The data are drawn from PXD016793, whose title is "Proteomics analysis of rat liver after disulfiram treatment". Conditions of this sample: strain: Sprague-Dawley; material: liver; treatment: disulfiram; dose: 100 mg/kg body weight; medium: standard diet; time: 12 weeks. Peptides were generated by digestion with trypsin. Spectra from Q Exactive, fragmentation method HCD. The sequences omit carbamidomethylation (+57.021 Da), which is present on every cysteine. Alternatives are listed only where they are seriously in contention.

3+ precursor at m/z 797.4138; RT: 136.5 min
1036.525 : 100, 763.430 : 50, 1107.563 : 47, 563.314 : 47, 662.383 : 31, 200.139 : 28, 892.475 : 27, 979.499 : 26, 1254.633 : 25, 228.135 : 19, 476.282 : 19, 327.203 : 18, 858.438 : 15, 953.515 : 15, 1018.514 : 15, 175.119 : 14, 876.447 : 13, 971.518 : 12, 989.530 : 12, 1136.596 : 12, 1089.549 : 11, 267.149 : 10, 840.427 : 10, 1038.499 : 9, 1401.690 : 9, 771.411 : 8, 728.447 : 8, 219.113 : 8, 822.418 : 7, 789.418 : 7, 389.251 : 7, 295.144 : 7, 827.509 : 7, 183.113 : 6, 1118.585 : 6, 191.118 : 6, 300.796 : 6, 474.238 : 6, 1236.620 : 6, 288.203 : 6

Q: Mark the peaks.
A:
175.119	y1
191.118	internal FA-CO
200.139	a2
219.113	internal FA
228.135	b2
267.149	internal FF-CO
288.203	y2
295.144	internal FF
327.203	b3
389.251	y3
474.238	b4
476.282	y4
563.314	y5
662.383	y6
763.430	y7
771.411	b7-H2O
789.418	b7
858.438	b8-H2O
876.447	b8
892.475	y8
971.518	b9-H2O
979.499	y9
989.530	b9
1018.514	y10-H2O
1036.525	y10
1089.549	y11-H2O
1107.563	y11
1118.585	b10-H2O
1136.596	b10
1236.620	y12-H2O
1254.633	y12
1401.690	y13

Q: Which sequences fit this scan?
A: NLVM(ox)TTLSLFFAGSETVSSTLR
Confidence: 99%
Alternatives: none close

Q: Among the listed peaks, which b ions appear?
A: b2, b3, b4, b7, b8, b9 and b10.

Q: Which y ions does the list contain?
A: y1, y2, y3, y4, y5, y6, y7, y8, y9, y10, y11, y12 and y13.

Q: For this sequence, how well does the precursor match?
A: The calculated m/z equals 797.4139; accordingly, the error equals -0.1 ppm.